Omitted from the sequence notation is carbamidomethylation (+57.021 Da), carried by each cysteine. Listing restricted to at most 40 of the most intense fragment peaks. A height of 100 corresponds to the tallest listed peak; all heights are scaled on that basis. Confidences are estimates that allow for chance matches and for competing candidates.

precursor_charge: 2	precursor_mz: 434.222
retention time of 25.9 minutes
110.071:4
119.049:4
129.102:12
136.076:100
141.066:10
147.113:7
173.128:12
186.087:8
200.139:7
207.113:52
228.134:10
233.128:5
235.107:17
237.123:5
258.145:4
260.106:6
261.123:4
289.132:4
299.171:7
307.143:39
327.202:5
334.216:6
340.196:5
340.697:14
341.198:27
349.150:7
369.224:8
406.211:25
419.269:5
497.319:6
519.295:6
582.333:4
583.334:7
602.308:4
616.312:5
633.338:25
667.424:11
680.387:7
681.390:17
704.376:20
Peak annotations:
mz,ion
136.076,Y immonium
207.113,a2
307.143,y2
633.338,y5
406.211,y3
704.376,y6
235.107,b2
129.102,y1-18
228.134,int. NI
186.087,int. AN
147.113,y1
299.171,int. ANI
200.139,int. NI-28
349.150,b3
519.295,y4
260.106,int. VC
327.202,int. NIV
616.312,y5-17
289.132,y2-18
Leading candidate: YANIVCK
ID confidence: 99%
Modifications: only the fixed ones | Molecular formula: C38H62N10O11S | Monoisotopic mass: 866.4320 Da | Backbone bonds with an ion: 6 of 6 | From protein: 40s ribosomal protein s18 (A0A0F7SU66) | Protein positions: 101-107 | Protein's organism: Phaffia rhodozyma | Observed mass: 866.429 Da | Order not shown by the fragments: none
Probably co-isolated: SIGIKPPR/2 at m/z 434.27, with b3 258.145, y3 369.224, y4 497.319, y6 667.424

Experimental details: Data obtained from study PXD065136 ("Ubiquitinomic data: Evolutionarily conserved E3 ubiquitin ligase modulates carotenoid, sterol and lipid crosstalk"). The sample was sourced from Phaffia rhodozyma. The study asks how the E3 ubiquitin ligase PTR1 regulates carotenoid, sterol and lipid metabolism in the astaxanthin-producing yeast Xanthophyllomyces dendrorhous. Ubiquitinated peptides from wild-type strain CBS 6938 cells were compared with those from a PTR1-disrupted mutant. Conditions of this sample: strain: CBS 6938; material: cells; time: 12 h culture; extract: K-ε-GG ubiquitin remnant peptide enrichment. Digestion enzyme: trypsin. The mass spectrometer used was Q Exactive HF-X, with HCD as the fragmentation method.